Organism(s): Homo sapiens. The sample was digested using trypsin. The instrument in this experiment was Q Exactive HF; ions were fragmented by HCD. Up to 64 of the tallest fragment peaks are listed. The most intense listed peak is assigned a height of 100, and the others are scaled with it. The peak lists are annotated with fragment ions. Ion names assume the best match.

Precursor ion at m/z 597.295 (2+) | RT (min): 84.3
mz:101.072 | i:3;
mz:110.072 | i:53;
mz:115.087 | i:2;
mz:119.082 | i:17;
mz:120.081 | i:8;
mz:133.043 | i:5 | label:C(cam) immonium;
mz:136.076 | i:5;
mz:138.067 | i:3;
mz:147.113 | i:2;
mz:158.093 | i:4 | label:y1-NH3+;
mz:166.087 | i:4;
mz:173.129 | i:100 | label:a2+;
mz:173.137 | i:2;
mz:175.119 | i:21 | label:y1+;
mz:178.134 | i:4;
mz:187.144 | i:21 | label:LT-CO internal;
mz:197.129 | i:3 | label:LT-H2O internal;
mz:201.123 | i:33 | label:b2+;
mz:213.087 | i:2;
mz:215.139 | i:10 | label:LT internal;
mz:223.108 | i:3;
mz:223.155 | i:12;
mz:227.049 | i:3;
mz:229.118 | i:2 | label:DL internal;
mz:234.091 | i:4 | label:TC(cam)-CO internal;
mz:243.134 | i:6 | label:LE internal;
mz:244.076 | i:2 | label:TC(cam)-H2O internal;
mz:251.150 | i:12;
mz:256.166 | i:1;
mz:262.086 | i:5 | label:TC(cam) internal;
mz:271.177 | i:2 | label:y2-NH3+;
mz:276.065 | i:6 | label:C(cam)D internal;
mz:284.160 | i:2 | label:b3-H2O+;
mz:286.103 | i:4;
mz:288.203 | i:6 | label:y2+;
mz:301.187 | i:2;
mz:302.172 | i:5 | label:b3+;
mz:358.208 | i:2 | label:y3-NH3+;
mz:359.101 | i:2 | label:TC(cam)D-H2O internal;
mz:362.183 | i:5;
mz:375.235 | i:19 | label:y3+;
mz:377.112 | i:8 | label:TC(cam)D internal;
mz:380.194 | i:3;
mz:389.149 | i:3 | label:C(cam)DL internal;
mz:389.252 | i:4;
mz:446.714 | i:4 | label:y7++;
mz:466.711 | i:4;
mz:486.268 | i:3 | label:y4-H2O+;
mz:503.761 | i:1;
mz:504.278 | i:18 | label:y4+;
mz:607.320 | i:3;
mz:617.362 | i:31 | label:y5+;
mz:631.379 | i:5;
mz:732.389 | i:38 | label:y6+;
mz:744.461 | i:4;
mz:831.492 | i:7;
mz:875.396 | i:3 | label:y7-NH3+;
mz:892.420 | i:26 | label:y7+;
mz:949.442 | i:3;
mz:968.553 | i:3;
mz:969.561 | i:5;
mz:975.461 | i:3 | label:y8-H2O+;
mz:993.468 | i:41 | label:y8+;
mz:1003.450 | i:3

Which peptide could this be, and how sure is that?
1. SLTC(cam)DLESLR - 0.99